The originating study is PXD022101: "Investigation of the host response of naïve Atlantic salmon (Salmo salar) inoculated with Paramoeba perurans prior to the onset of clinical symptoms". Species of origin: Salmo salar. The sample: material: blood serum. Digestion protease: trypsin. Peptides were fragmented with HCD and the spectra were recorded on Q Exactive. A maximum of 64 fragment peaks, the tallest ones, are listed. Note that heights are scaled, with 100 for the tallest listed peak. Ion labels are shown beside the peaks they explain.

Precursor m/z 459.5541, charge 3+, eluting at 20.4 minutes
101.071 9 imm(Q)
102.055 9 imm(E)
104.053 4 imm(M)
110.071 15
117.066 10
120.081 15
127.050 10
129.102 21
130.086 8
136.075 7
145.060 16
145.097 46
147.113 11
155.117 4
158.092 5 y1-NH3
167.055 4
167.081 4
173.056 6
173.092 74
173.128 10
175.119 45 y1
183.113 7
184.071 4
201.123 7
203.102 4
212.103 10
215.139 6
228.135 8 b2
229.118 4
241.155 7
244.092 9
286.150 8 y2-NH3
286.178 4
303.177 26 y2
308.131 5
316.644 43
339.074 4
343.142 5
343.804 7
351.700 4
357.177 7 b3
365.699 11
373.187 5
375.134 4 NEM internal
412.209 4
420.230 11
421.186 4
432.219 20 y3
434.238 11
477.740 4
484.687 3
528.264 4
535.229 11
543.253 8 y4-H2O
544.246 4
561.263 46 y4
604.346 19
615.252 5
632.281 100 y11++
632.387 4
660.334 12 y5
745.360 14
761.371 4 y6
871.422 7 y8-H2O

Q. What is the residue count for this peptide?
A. 12 residues in total.

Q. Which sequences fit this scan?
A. {"LNEMGATVEEQR": 0.99}